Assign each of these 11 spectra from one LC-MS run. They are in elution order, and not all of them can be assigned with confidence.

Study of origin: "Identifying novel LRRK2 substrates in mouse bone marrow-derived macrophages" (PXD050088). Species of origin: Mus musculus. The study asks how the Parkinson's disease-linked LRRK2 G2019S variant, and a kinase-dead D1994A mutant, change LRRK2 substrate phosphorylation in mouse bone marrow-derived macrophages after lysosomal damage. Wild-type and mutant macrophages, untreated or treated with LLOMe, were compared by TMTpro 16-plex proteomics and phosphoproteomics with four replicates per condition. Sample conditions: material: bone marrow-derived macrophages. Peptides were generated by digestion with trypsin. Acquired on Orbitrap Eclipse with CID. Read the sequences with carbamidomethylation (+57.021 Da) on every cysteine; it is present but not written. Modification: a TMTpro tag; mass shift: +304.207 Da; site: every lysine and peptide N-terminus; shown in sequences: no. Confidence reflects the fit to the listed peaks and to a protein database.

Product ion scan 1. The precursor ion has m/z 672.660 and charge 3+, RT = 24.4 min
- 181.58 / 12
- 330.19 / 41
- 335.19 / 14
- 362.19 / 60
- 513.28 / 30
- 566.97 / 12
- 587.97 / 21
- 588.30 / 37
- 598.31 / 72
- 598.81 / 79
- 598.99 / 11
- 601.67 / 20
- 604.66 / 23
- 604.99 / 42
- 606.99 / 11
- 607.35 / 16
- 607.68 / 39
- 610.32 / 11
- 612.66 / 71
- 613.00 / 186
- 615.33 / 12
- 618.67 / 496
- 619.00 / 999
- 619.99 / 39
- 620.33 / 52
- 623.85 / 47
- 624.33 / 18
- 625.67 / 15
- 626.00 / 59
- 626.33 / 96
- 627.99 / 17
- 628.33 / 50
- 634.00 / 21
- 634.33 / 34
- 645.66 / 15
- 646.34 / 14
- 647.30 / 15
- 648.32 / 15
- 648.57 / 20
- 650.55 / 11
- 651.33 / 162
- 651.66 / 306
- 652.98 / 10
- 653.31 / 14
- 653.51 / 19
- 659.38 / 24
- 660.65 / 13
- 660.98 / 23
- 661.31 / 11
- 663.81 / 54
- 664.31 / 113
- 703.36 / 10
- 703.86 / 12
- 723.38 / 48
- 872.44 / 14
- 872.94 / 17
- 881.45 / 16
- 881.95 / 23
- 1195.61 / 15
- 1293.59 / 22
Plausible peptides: {"RM[Oxidation]DSIAGS[Phospho]ERPGPSR": "70%", "RM[Oxidation]DS[Phospho]IAGSERPGPSR": "20%"}
Neutral mass: 2014.958 Da
Labelled peaks for the leading candidate: 513.28: y5+; 335.19: y6++; 1293.59: y12+; 647.30: y12++; 723.38: b3+; 362.19: b3++; 1195.61: y12-H3PO4+; 598.31: y12-H3PO4++; 659.38: b3-CH4SO+; 703.36: b10-H3PO4++; 872.44: b14-H3PO4++; 651.33: precursor-CH4SO+++; 598.81: y12-H3PO4++ 13C; 651.66: precursor-CH4SO+++ 13C; 703.86: b10-H3PO4++ 13C; 872.94: b14-H3PO4++ 13C

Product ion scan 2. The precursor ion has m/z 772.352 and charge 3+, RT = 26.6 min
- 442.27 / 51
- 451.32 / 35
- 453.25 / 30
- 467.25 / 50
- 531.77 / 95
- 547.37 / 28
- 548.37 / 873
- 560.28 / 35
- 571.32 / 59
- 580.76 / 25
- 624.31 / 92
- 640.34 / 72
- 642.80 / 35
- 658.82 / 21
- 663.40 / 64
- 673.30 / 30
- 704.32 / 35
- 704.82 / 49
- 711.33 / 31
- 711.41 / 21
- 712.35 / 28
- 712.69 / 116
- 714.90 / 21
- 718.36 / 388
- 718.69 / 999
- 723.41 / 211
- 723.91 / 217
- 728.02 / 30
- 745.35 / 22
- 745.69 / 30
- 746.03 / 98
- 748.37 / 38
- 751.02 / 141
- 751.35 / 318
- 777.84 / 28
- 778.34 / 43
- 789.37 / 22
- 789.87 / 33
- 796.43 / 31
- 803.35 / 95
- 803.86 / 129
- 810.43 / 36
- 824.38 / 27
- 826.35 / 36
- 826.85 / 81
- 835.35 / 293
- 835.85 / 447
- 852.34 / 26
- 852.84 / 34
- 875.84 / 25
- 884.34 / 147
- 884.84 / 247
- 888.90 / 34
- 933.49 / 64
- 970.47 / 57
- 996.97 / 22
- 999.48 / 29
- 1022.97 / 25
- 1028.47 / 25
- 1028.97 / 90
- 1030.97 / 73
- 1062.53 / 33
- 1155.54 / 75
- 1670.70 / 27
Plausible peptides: {"HES[Phospho]VGHEGQCM[Oxidation]DPK": "99%"}
Theoretical neutral mass: 2314.0369 Da
Intensity explained: 55%
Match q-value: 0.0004
Neutral mass: 2314.034 Da
Labelled peaks: 451.32: y1+; 548.37: y2+; 663.40: y3+; 810.43: y4+; 970.47: y5+; 1155.54: y7+; 642.80: y8++; 711.33: y9++; 789.37: y11++; 442.27: b1+; 571.32: b2+; 580.76: b7++; 673.30: b9++; 884.34: b12++; 640.34: b3-H3PO4+; 796.43: b5-H3PO4+; 933.49: b6-H3PO4+; 467.25: b6-H3PO4++; 1062.53: b7-H3PO4+; 531.77: b7-H3PO4++; 560.28: b8-H3PO4++; 624.31: b9-H3PO4++; 704.32: b10-H3PO4++; 777.84: b11-H3PO4++; 835.35: b12-H3PO4++; 875.84: b12-NH3++; 751.02: precursor-CH4SO+++; 704.82: b10-H3PO4++ 13C; 751.35: precursor-CH4SO+++ 13C; 778.34: b11-H3PO4++ 13C; 789.87: y11++ 13C; 835.85: b12-H3PO4++ 13C; 884.84: b12++ 13C

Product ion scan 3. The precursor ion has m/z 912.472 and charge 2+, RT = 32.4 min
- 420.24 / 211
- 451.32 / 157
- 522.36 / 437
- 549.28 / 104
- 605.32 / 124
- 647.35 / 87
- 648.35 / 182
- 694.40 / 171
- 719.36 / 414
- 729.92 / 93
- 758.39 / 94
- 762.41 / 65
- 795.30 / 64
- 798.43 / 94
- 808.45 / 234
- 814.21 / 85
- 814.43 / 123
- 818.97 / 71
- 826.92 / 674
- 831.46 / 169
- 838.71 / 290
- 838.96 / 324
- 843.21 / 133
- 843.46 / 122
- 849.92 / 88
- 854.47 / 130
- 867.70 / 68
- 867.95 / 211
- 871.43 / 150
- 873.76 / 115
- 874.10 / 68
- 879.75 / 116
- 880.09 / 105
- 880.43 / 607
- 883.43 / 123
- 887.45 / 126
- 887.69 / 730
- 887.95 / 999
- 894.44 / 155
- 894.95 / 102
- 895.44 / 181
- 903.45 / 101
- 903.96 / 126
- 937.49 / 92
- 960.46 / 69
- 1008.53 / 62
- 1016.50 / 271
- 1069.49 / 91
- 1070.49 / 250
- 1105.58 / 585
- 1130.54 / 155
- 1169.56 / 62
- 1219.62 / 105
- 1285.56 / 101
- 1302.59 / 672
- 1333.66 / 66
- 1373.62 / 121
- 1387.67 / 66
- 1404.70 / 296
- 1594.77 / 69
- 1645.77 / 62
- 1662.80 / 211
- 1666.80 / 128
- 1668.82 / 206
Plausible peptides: {"DANNPAENGDAK": "99%"}
Theoretical neutral mass: 1822.9307 Da
Intensity explained: 37%
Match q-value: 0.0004
Neutral mass: 1822.929 Da
Labelled peaks: 451.32: y1+; 522.36: y2+; 694.40: y4+; 808.45: y5+; 937.49: y6+; 1008.53: y7+; 1105.58: y8+; 1219.62: y9+; 1333.66: y10+; 1404.70: y11+; 420.24: b1+; 605.32: b3+; 719.36: b4+; 887.45: b6+; 1016.50: b7+; 1130.54: b8+; 1302.59: b10+; 1373.62: b11+; 1387.67: y11-NH3+; 1285.56: b10-NH3+; 903.96: precursor-NH3++

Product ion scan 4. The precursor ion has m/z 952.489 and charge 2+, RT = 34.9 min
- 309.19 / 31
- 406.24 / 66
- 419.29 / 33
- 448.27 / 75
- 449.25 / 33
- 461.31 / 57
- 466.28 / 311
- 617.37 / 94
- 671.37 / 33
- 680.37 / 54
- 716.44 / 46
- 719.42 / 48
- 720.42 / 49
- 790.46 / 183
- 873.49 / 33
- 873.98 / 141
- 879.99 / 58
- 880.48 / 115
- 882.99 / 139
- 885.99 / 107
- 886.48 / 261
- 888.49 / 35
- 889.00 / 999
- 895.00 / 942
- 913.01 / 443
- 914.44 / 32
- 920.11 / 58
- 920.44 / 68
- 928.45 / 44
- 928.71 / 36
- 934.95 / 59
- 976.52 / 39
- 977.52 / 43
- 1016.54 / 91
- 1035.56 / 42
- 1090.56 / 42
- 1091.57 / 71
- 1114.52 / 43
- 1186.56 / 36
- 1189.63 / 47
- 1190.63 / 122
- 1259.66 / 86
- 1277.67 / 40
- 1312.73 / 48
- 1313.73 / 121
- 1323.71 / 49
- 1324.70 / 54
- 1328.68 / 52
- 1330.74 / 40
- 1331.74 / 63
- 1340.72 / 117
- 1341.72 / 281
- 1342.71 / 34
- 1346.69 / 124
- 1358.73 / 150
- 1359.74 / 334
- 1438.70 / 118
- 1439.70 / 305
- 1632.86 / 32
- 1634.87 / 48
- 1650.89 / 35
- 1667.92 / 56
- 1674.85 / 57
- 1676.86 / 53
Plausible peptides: {"RSS[Phospho]VNGEAGPVPPPR": "75%", "RS[Phospho]SVNGEAGPVPPPR": "25%"}
Neutral mass: 1902.963 Da
Labelled peaks for the leading candidate: 466.28: y4+; 719.42: y7+; 790.46: y8+; 976.52: y10+; 1090.56: y11+; 1189.63: y12+; 461.31: b1+; 928.45: b5+; 1114.52: b7+; 1438.70: b11+; 448.27: y4-H2O+; 449.25: y4-NH3+; 617.37: b3-H3PO4+; 716.44: b4-H3PO4+; 1016.54: b7-H3PO4+; 1340.72: b11-H3PO4+; 977.52: y10+ 13C

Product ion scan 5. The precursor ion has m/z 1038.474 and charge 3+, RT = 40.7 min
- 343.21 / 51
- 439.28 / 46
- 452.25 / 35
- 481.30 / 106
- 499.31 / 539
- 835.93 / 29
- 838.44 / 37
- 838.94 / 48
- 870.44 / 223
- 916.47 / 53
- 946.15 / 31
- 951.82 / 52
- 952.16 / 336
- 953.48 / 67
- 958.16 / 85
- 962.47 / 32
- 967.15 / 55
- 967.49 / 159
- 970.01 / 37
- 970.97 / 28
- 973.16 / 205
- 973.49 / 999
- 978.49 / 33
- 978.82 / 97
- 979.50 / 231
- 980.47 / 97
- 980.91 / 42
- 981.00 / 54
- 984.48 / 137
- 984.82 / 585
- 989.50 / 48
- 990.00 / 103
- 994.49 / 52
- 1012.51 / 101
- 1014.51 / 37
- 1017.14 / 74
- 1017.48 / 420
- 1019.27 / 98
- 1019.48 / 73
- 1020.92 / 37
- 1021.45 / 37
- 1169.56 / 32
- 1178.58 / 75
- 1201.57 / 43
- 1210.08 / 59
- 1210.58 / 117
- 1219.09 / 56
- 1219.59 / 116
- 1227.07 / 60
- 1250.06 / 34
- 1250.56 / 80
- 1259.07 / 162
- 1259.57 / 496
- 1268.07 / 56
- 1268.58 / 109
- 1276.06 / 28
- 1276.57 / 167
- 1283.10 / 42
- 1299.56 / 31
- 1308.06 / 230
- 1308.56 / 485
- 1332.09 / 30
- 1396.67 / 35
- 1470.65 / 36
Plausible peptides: {"M[Oxidation]PTQSDEEKS[Phospho]PS[Phospho]PTAEDPRAR": "85%"}
Theoretical neutral mass: 3112.4071 Da
Intensity explained: 30%
Neutral mass: 3112.400 Da
Labelled peaks: 499.31: y4+; 1012.51: y9+; 1276.57: y11+; 452.25: b1+; 980.47: b6+; 835.93: b9++; 1308.06: b17++; 481.30: y4-H2O+; 1178.58: y11-H3PO4+; 916.47: b6-CH4SO+; 870.44: b10-H3PO4++; 1201.57: b16-H3PO4++; 1259.07: b17-H3PO4++; 1017.14: precursor-CH4SO+++; 1308.56: b17++ 13C

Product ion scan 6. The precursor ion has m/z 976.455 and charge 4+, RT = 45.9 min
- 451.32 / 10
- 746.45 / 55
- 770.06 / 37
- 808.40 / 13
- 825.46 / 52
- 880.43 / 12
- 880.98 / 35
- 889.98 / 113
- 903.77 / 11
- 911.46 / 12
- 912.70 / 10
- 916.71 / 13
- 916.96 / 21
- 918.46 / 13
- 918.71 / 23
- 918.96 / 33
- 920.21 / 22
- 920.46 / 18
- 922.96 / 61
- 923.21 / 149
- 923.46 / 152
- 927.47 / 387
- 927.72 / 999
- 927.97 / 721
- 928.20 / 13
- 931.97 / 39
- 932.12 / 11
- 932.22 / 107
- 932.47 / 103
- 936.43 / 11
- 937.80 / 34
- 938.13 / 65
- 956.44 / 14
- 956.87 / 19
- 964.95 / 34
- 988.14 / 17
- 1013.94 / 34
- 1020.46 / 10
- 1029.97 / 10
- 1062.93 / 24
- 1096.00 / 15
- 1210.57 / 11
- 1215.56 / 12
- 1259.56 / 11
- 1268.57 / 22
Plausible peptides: {"GLRDS[Phospho]PSS[Phospho]SEDREEDEPSSRPVTSQTASK": "30%", "GLRDS[Phospho]PSSS[Phospho]EDREEDEPSSRPVTSQTASK": "25%", "GLRDS[Phospho]PS[Phospho]SSEDREEDEPSSRPVTSQTASK": "25%"}
Neutral mass: 3901.791 Da
Labelled peaks for the leading candidate: 451.32: y1+; 825.46: y13++; 889.98: y14++; 770.06: y18+++; 808.40: y19+++; 880.43: y21+++; 746.45: b4+; 1062.93: b15++; 880.98: y14-H2O++; 1013.94: b15-H3PO4++

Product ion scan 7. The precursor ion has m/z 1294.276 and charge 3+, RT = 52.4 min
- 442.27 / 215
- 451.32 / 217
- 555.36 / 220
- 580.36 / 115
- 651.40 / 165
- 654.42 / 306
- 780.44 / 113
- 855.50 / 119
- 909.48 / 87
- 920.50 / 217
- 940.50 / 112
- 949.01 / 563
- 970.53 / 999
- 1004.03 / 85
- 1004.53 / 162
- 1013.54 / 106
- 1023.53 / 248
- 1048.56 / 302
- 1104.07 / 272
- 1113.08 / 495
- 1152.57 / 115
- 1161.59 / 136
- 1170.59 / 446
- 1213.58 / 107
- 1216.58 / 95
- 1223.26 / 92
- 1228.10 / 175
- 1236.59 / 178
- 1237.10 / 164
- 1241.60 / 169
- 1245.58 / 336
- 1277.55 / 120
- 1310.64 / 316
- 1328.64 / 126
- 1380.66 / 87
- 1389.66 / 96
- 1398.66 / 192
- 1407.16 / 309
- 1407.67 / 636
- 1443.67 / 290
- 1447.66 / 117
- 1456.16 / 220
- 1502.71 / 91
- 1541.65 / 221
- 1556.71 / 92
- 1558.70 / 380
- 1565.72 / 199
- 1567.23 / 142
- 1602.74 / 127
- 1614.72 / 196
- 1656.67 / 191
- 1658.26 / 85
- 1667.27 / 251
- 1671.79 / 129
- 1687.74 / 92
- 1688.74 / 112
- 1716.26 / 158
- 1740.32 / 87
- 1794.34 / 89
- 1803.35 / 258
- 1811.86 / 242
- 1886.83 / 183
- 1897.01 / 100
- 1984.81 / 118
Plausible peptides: {"HIVSNDSS[Phospho]DSDDEAQGPKGTENEEAEK": "40%", "HIVSNDSSDS[Phospho]DDEAQGPKGTENEEAEK": "30%", "HIVSNDS[Phospho]SDSDDEAQGPKGTENEEAEK": "25%"}
Neutral mass: 3879.806 Da
Labelled peaks for the leading candidate: 451.32: y1+; 580.36: y2+; 651.40: y3+; 780.44: y4+; 909.48: y5+; 1023.53: y6+; 1152.57: y7+; 1310.64: y9+; 920.50: y11++; 1897.01: y12+; 949.01: y12++; 1048.56: y14++; 1113.08: y15++; 1170.59: y16++; 1228.10: y17++; 1456.16: y21++; 442.27: b1+; 555.36: b2+; 654.42: b3+; 855.50: b5+; 970.53: b6+; 1541.65: b11+; 1656.67: b12+; 1984.81: b15+; 1236.59: y8-NH3+; 940.50: y12-NH3++; 1004.03: y13-H2O++; 1004.53: y13-NH3++; 1104.07: y15-H2O++; 1161.59: y16-H2O++; 1407.16: y21-H3PO4++; 1241.60: b9-H3PO4+; 1328.64: b10-H3PO4+; 1443.67: b11-H3PO4+; 1558.70: b12-H3PO4+; 1687.74: b13-H3PO4+; 1886.83: b15-H3PO4+; 1237.10: b18-H3PO4++; 1380.66: b21-H3PO4++; 1407.67: y21-H3PO4++ 13C; 1688.74: b13-H3PO4+ 13C

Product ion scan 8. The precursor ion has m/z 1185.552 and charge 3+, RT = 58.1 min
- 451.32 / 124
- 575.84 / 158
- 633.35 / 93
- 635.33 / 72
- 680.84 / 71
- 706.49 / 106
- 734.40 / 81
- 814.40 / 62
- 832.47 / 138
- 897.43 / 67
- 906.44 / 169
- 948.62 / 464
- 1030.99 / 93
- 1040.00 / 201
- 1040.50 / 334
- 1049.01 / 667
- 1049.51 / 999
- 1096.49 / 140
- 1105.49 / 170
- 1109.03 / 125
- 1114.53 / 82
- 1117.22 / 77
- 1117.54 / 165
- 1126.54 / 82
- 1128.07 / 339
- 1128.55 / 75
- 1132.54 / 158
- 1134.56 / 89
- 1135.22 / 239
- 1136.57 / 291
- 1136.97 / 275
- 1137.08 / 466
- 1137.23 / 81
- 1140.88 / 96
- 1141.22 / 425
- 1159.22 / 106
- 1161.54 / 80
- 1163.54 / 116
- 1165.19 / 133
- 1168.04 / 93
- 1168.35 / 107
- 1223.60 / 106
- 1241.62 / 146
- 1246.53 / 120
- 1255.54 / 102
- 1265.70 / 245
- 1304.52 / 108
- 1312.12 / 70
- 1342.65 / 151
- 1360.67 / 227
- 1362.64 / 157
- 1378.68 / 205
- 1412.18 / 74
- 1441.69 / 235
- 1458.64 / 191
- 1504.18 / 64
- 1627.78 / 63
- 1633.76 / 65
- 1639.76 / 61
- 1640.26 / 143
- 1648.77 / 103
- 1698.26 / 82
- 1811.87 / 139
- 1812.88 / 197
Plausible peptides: {"S[Phospho]SSSVTTSEAHPSTPCSSDDSDLERVK": "25%", "SSSS[Phospho]VTTSEAHPSTPCSSDDSDLERVK": "25%", "SSS[Phospho]SVTTSEAHPSTPCSSDDSDLERVK": "20%", "SS[Phospho]SSVTTSEAHPSTPCSSDDSDLERVK": "15%"}
Neutral mass: 3553.634 Da
Labelled peaks for the leading candidate: 451.32: y1+; 706.49: y3+; 948.62: y5+; 575.84: y7++; 1265.70: y8+; 633.35: y8++; 1811.87: y13+; 906.44: y13++; 1049.01: y16++; 1117.54: y17++; 1458.64: b11+; 897.43: y13-H2O++; 1040.00: y16-H2O++; 1109.03: y17-NH3++; 635.33: b4-H3PO4+; 1223.60: b10-H3PO4+; 1360.67: b11-H3PO4+; 680.84: b11-H3PO4++; 1096.49: b19-H3PO4++; 1040.50: y16-H2O++ 13C; 1049.51: y16++ 13C; 1812.88: y13+ 13C

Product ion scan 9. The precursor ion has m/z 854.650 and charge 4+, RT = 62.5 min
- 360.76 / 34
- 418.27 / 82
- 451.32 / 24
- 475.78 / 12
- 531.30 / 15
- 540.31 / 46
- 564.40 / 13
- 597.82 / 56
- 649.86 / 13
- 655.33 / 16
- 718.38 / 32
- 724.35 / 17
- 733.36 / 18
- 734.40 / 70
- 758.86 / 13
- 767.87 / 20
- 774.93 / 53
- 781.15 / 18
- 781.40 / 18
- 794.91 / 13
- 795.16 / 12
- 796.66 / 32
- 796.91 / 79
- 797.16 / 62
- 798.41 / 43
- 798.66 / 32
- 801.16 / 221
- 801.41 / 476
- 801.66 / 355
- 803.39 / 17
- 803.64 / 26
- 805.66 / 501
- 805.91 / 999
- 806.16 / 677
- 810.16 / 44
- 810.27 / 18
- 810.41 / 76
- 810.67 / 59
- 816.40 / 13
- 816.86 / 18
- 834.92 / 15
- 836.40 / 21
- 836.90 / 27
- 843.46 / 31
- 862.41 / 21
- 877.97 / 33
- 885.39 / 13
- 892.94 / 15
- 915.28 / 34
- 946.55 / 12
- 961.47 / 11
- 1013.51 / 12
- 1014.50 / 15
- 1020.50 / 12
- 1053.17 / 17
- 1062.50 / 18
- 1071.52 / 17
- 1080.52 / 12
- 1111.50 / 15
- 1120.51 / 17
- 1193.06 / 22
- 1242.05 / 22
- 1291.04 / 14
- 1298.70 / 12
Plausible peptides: {"NTVDLVNTHHLHS[Phospho]S[Phospho]SDDEDDRLK": "60%", "NTVDLVNTHHLHS[Phospho]SS[Phospho]DDEDDRLK": "30%"}
Neutral mass: 3414.571 Da
Labelled peaks for the leading candidate: 451.32: y1+; 564.40: y2+; 360.76: y3++; 418.27: y4++; 475.78: y5++; 540.31: y6++; 597.82: y7++; 655.33: y8++; 734.40: b4+; 946.55: b6+; 1298.70: b9+; 649.86: b9++; 718.38: b10++; 774.93: b11++; 843.46: b12++; 1291.04: b19++; 531.30: y6-H2O++; 733.36: y10-H3PO4++; 816.86: y11-H3PO4++; 885.39: y12-H3PO4++; 877.97: b13-H3PO4++; 961.47: b14-H3PO4++; 1062.50: b16-H3PO4++; 1242.05: b19-H3PO4++

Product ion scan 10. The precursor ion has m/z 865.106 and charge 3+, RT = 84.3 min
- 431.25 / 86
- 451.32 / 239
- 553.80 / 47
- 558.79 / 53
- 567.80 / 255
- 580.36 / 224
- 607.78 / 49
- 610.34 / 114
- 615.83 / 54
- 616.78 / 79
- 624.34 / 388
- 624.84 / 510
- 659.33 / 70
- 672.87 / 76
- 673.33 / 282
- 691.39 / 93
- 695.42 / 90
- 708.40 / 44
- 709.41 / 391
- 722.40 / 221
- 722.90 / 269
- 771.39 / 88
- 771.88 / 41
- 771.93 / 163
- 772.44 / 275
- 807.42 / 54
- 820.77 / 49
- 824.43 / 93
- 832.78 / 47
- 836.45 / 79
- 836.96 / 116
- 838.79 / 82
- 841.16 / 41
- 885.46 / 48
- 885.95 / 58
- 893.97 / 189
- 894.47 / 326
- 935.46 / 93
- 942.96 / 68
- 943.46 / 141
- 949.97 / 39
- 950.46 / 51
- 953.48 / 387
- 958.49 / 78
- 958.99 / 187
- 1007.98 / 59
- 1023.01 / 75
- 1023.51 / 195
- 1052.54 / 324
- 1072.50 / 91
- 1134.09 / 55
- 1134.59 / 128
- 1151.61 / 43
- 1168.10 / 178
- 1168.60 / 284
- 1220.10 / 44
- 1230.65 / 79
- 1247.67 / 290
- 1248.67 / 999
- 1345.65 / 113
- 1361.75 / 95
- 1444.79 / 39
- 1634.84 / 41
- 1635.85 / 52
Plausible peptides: {"ARYPS[Phospho]GSEIPVVEDEEK": "95%"}
Theoretical neutral mass: 2592.2970 Da
Intensity explained: 80%
Neutral mass: 2592.296 Da
Labelled peaks: 451.32: y1+; 580.36: y2+; 709.41: y3+; 824.43: y4+; 953.48: y5+; 1052.54: y6+; 1151.61: y7+; 1248.67: y8+; 624.84: y8++; 1361.75: y9+; 1634.84: y12+; 695.42: b3+; 616.78: b8++; 1345.65: b9+; 673.33: b9++; 771.39: b11++; 942.96: b14++; 691.39: y3-H2O+; 935.46: y5-H2O+; 1230.65: y8-H2O+; 615.83: y8-H2O++; 431.25: b5-H3PO4++; 1134.59: b8-H3PO4+; 567.80: b8-H3PO4++; 607.78: b8-H2O++; 1247.67: b9-H3PO4+; 624.34: b9-H3PO4++; 672.87: b10-H3PO4++; 722.40: b11-H3PO4++; 771.93: b12-H3PO4++; 836.45: b13-H3PO4++; 893.97: b14-H3PO4++; 958.49: b15-H3PO4++; 1023.01: b16-H3PO4++; 722.90: b11-H3PO4++ 13C; 772.44: b12-H3PO4++ 13C; 836.96: b13-H3PO4++ 13C; 894.47: b14-H3PO4++ 13C; 943.46: b14++ 13C; 1635.85: y12+ 13C

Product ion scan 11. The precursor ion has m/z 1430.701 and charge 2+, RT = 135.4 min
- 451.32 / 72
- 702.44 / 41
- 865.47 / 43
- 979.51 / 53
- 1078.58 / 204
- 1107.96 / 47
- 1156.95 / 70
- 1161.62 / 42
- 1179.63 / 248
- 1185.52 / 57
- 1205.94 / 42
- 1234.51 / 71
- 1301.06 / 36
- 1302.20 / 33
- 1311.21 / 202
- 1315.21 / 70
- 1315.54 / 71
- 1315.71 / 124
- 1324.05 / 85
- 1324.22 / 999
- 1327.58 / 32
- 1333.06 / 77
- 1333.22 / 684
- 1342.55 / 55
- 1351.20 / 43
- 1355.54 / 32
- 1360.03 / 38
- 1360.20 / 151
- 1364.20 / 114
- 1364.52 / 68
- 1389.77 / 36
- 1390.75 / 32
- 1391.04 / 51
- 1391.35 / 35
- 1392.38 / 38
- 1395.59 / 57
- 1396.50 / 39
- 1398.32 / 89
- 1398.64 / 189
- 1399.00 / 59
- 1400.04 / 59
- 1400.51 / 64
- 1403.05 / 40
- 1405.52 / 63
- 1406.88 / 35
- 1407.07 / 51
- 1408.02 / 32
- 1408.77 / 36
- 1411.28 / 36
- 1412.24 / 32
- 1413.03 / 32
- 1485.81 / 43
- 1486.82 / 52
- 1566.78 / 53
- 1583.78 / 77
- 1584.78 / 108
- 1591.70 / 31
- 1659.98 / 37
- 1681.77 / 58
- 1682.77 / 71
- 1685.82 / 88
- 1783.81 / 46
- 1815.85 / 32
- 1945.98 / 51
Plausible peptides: {"VAEFNNVTPLS[Phospho]EEEVTS[Phospho]VK": "55%", "VAEFNNVTPLS[Phospho]EEEVT[Phospho]SVK": "20%", "VAEFNNVTPLSEEEVT[Phospho]S[Phospho]VK": "10%"}
Neutral mass: 2859.387 Da
Labelled peaks for the leading candidate: 451.32: y1+; 1681.77: y11+; 865.47: b5+; 979.51: b6+; 1078.58: b7+; 1179.63: b8+; 1389.77: b10+; 1583.78: y11-H3PO4+; 1161.62: b8-H2O+; 1584.78: y11-H3PO4+ 13C; 1682.77: y11+ 13C